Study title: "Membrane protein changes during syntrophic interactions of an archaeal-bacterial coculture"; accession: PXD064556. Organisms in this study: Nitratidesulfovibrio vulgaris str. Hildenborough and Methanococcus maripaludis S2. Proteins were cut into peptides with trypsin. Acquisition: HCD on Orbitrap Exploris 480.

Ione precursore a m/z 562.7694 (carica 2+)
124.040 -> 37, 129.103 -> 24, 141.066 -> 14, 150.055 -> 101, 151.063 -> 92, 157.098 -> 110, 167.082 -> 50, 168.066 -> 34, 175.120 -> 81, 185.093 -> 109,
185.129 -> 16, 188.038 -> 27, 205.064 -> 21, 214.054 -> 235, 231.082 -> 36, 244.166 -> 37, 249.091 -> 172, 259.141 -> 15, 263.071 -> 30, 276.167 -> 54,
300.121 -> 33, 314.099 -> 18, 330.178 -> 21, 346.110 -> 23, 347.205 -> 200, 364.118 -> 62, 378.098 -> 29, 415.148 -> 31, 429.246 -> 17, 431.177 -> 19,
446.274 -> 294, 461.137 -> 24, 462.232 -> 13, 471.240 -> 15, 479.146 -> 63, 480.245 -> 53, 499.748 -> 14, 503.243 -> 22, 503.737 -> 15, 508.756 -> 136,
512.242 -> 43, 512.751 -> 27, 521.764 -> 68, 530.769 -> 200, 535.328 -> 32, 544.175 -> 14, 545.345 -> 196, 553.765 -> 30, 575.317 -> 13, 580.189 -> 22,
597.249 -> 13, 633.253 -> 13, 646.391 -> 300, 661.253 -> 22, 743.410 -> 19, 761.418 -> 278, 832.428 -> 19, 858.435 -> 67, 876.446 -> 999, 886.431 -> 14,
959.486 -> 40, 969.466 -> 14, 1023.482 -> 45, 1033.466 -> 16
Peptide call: TM(+15.99)DDTVVATR 99%
PTMs: oxidation on M2; Mass error: +5.6 ppm; Share of listed intensity explained: 74%; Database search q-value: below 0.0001; From protein: Transporter, putative (DVU_0766, Q72E13); Residues: 108-117; Organism: Nitratidesulfovibrio vulgaris; Neutral mass: 1123.524 Da
Interpreted peaks:
  175.120 y1
  185.093 b2-CH4SO
  231.082 b2-H2O
  249.091 b2
  259.141 y2-NH3
  263.071 int(M(+15.99)D)
  276.167 y2
  300.121 b3-CH4SO
  330.178 y3-NH3
  346.110 b3-H2O
  347.205 y3
  364.118 b3
  378.098 int(M(+15.99)DD)
  415.148 b4-CH4SO
  429.246 y4-NH3
  431.177 int(DDTV)
  446.274 y4
  461.137 b4-H2O
  479.146 b4
  480.245 y9-CH4SO++
  503.243 y9-H2O++
  512.242 y9++
  530.769 precursor-CH4SO++
  545.345 y5
  553.765 precursor-H2O++
  580.189 b5
  646.391 y6
  661.253 b6-H2O
  743.410 y7-H2O
  761.418 y7
  858.435 y8-H2O
  876.446 y8
  959.486 y9-CH4SO
  1023.482 y9